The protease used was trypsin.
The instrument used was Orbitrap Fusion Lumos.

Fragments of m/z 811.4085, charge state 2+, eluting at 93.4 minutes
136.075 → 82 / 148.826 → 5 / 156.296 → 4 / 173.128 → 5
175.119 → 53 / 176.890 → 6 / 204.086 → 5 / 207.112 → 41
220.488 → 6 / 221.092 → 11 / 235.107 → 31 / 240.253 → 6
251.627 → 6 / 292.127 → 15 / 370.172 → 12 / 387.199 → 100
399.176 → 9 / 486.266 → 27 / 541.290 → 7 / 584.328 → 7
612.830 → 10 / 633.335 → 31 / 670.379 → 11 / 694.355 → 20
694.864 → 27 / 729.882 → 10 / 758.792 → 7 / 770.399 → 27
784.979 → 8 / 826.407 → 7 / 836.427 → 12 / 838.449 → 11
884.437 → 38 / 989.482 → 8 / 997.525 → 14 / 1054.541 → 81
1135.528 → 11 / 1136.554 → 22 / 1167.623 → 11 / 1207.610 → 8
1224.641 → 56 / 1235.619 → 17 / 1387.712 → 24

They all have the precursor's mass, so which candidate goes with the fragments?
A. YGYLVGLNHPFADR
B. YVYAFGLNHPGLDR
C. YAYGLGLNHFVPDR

The answer is YAYGLGLNHFVPDR, option C.

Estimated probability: 99%
Annotation: 136.075 -> immonium Y; 175.119 -> y1; 207.112 -> a2; 221.092 -> int(YG); 235.107 -> b2; 292.127 -> int(AYG); 370.172 -> a3; 387.199 -> y3; 399.176 -> int(NHF); 486.266 -> y4; 612.830 -> y11^2; 633.335 -> y5; 694.355 -> y12^2; 729.882 -> y13^2; 770.399 -> y6; 884.437 -> y7; 989.482 -> b9; 997.525 -> y8; 1054.541 -> y9; 1136.554 -> b10; 1167.623 -> y10; 1207.610 -> y11-NH3; 1224.641 -> y11; 1235.619 -> b11; 1387.712 -> y12